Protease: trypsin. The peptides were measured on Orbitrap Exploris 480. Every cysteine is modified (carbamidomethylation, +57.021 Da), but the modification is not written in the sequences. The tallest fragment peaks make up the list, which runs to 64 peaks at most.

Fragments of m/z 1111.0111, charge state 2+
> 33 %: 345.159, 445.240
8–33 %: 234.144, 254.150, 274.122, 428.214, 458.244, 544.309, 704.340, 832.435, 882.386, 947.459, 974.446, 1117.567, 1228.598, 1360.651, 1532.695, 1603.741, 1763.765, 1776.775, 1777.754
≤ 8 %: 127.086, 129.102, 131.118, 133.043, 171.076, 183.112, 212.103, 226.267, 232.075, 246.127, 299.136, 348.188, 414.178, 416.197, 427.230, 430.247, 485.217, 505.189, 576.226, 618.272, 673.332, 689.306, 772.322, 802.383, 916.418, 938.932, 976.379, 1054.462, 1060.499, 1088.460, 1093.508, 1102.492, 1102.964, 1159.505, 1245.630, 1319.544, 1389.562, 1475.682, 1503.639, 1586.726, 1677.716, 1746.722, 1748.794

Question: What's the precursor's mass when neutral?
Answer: In daltons, 2220.008, from (m/z − 1.00728) × 2.

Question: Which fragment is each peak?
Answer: y1-H2O at 129.102, imm C(cam) at 133.043, PN internal at 212.103, CA internal at 232.075, y2 at 234.144, a2 at 246.127, b2 at 274.122, PNS internal at 299.136, b3 at 345.159, y3 at 348.188, ALCA internal at 416.197, y4-H2O at 427.230, y4-NH3 at 428.214, a4 at 430.247, y4 at 445.240, b4 at 458.244, CALC internal at 505.189, y5 at 544.309, b5 at 618.272, b6 at 689.306, y6 at 704.340, y15++ at 802.383, y7 at 832.435, y16++ at 882.386, y17++ at 938.932, y8 at 947.459, y18++ at 974.446, b9 at 976.379, y19++ at 1054.462, precursor-NH3++ at 1102.492, y10 at 1117.567, y11-NH3 at 1228.598, y11 at 1245.630, y12 at 1360.651, b13 at 1389.562, y13 at 1475.682, y14 at 1532.695, y15-NH3 at 1586.726, y15 at 1603.741, b15 at 1677.716, y16-NH3 at 1746.722, y16 at 1763.765, b16 at 1776.775

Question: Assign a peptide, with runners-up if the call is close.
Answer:
  LCALCAGDDQGLDKCVPNSK - confident, 99%

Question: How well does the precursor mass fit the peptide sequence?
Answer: Calc. m/z 1111.0059, error +4.6 ppm.

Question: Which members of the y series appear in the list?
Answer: y2, y3, y4, y5, y6, y7, y8, y10, y11, y12, y13, y14, y15, y16, y17, y18 and y19.

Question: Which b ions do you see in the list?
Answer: b2, b3, b4, b5, b6, b9, b13, b15 and b16.

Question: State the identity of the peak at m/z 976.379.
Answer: That peak, m/z 976.379, is b9: the first 9 residues (LCALCAGDD), charge 1+.